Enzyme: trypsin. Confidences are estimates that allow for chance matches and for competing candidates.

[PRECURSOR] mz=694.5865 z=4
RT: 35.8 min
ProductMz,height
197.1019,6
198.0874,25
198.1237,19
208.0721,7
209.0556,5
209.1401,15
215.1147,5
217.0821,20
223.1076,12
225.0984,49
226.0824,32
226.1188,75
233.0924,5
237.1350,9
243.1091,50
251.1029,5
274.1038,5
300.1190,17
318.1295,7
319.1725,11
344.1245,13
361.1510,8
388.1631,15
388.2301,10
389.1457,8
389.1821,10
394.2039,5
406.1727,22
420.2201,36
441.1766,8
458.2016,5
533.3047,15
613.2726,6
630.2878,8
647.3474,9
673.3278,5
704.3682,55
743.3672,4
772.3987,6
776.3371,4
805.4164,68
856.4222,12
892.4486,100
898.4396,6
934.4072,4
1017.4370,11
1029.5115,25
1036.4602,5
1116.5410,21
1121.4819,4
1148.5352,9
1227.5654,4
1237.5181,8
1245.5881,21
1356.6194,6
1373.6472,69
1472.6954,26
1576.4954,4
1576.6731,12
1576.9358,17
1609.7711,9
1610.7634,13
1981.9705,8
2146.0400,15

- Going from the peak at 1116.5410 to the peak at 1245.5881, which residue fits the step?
  The separation is 129.0471, consistent with glutamate (E) at residue mass 129.0426.

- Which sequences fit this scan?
  QNYPQYSATIHVQESHSTGNITSGR
Certainty: 99%

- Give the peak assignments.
  892.4486 y9, 226.1188 internal PQ, 1373.6472 y13, 805.4164 y8, 704.3682 y7, 243.1091 b2, 225.0984 b2-H2O, 420.2201 y4, 226.0824 b2-NH3, 1029.5115 y10, 406.1727 b3, 1245.5881 y12, 1116.5410 y11, 217.0821 internal ES, 198.1237 internal PQ-CO, 533.3047 y5, 388.1631 b3-H2O, 209.1401 internal HV-CO, 1610.7634 y15 isotope, 223.1076 internal YS-CO, 319.1725 y3, 389.1821 internal YPQ, 1148.5352 b10-H2O, 237.1350 internal HV, 647.3474 y6, 1609.7711 y15, 441.1766 internal ESHS, 389.1457 b3-NH3, 1981.9705 y19, 1356.6194 y13-NH3, 613.2726 b5-H2O, 233.0924 internal YS-H2O, 215.1147 a2, 394.2039 y8-H2O 2+, 251.1029 internal YS, 934.4072 b8-H2O, 1227.5654 y12-H2O, 776.3371 b6-H2O